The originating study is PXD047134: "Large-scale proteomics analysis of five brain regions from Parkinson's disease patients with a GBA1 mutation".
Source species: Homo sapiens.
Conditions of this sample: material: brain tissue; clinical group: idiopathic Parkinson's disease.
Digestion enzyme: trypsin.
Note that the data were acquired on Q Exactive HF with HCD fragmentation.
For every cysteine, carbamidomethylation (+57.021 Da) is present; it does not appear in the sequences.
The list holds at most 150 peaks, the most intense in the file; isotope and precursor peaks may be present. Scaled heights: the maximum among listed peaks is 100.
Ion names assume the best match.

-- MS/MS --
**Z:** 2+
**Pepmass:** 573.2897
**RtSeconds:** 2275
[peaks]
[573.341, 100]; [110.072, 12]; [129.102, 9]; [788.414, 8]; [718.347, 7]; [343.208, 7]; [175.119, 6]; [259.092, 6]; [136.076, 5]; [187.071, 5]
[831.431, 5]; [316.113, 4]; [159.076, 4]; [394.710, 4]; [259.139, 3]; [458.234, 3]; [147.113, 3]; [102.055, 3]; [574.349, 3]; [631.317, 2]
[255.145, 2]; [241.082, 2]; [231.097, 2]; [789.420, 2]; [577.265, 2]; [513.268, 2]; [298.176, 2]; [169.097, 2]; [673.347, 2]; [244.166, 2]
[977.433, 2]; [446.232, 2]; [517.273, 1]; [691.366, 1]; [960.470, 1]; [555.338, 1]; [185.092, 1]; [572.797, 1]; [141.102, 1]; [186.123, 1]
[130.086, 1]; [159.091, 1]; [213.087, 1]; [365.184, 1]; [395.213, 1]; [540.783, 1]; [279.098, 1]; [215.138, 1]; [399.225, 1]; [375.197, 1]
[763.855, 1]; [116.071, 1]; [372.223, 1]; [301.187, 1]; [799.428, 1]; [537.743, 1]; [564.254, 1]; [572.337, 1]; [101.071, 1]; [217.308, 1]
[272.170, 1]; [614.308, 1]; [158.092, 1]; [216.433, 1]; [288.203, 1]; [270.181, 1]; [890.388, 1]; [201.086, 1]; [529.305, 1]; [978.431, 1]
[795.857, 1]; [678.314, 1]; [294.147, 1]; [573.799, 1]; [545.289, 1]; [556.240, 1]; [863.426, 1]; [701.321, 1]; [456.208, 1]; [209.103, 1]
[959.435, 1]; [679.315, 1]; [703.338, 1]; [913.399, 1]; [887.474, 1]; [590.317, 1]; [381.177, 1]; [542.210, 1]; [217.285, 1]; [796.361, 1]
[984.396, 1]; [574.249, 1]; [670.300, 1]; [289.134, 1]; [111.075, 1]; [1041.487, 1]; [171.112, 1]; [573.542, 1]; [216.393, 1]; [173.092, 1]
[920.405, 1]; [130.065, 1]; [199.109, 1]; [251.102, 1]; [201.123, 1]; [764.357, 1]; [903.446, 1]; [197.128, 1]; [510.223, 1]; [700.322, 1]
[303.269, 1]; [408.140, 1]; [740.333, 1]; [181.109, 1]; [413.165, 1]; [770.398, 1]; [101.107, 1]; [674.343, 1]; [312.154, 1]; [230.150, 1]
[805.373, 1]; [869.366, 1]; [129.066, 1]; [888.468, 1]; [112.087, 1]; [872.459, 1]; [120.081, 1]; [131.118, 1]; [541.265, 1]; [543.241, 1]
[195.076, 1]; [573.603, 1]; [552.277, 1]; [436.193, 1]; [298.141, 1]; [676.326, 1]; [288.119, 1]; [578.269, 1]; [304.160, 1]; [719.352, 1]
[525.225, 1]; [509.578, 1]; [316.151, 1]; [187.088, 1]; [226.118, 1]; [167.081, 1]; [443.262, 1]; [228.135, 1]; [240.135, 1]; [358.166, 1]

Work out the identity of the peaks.
147.113 -> y1; 590.317 -> y5; 691.366 -> y6; 788.414 -> y7; 394.710 -> y7²⁺; 887.474 -> y8; 259.092 -> b2; 129.102 -> y1-H2O; 130.086 -> y1-NH3; 673.347 -> y6-H2O; 770.398 -> y7-H2O; 241.082 -> b2-H2O; 102.055 -> a1; 231.097 -> a2; 101.071 -> imm. Q; 101.107 -> imm. K; 395.213 -> y7²⁺+i; 789.420 -> y7+i

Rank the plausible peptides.
EEVPTQESVK
Probability: 0.99
Other possibilities: none close
Further peaks fit a co-eluting peptide: YDEMVESM[+15.9949]K (2+), giving 279.098 -> b2; 294.147 -> y2; 381.177 -> y3; 408.140 -> b3; 510.223 -> y4; 740.333 -> y6; 984.396 -> y8